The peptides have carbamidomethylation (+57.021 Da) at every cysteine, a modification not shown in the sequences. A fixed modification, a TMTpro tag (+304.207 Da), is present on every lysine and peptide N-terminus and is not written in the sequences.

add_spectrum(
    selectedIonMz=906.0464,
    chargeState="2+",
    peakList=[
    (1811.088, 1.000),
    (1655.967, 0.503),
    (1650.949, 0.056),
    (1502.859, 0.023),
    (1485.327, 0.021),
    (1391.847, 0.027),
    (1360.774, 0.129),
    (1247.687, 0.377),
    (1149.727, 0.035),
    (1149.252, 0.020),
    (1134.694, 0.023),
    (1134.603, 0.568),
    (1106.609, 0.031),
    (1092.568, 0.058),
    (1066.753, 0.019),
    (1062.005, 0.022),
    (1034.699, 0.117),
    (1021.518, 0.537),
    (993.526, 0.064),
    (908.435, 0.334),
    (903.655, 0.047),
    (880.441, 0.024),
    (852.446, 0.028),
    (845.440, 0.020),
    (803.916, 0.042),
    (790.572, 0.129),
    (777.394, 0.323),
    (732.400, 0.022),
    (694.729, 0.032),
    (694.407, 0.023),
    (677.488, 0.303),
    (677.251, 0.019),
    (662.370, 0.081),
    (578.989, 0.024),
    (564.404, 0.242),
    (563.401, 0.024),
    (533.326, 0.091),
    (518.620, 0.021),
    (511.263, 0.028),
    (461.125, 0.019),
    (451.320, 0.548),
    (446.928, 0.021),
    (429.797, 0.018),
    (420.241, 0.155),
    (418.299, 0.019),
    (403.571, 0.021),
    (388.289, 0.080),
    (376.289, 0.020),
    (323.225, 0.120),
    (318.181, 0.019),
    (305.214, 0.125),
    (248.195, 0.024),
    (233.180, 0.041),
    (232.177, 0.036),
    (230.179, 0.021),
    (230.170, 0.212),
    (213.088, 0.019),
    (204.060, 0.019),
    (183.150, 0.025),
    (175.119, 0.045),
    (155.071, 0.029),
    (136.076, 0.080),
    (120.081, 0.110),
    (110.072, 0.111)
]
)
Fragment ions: y1 = 451.32; y2 = 564.40; y3 = 677.49; y4 = 790.57; y5 = 903.66; y6 = 1034.70; y7 = 1149.73; y9 = 1391.85; b1 = 420.24; b2 = 533.33; b3 = 662.37; b4 = 777.39; b5 = 908.44; b6 = 1021.52; b7 = 1134.60; b8 = 1247.69; b9 = 1360.77; a5 = 880.44; a6 = 993.53; a7 = 1106.61; precursor = 1811.09; intact tag = 305.21
Suggested sequence: DLEDMLILIK
Confidence: 0.99
Competing matches: none close
Formula: C70[13C]14H145N13[15N]4O23S
Calculated monoisotopic mass: 1810.0771 Da
Share of listed intensity explained: 71%
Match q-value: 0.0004
Observed mass: 1810.078 Da
Stretches of unproven order: none

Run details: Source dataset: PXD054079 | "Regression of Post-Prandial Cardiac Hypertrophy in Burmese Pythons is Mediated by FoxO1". Source species: Python bivittatus. Recorded for this sample: material: heart ventricle tissue; mixed: pooled feeding timepoints (TMT multiplex). Digestion was done with trypsin. Note that the instrument was Q Exactive HF-X. Fragment peaks have been charge-reduced to 1+ wherever their charge could be determined.